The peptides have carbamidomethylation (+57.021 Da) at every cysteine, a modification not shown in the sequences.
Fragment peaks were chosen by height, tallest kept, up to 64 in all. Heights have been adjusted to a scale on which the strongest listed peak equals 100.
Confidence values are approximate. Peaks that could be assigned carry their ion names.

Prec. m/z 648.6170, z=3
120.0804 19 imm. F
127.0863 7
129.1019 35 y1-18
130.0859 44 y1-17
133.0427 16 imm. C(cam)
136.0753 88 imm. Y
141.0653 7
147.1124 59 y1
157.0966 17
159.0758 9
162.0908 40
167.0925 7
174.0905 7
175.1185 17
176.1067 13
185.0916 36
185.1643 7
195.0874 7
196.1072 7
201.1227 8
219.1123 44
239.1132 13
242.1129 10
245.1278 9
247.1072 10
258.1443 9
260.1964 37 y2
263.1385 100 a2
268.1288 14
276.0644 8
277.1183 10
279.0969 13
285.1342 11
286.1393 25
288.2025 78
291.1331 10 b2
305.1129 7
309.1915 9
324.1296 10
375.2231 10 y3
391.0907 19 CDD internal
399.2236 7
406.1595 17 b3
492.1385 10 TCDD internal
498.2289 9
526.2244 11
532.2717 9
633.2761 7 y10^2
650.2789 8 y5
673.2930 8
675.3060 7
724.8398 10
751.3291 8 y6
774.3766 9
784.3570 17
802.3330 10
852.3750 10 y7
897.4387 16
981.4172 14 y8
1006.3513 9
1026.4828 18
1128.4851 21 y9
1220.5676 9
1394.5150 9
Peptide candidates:
#1 (+26.02)-TYDATTHFETTCDDIK	0.90
Mods: an acetaldehyde adduct on the N-terminus | Matched intensity: 46% | Cleavages seen: 11 of 15 | Source protein: Rab GDP dissociation inhibitor beta (GDI2, P50395) | Species: Homo sapiens | Precursor neutral mass: 1942.829 Da

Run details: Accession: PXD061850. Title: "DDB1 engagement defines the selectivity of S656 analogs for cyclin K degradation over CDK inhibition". This one is from Homo sapiens. OCI-AML5 cells treated with DMSO or 8 µM S656 for 5 h, lysed in Triton X-100 buffer, trypsin digested; Q Exactive HF with FAIMS stepping six compensation voltages, m/z 540-661 window; PEAKS X Pro and DEP analysis. Recorded for this sample: strain: OCI-AML5; material: cells. Protein cleavage by trypsin. Acquisition details: instrument Q Exactive HF, fragmentation HCD.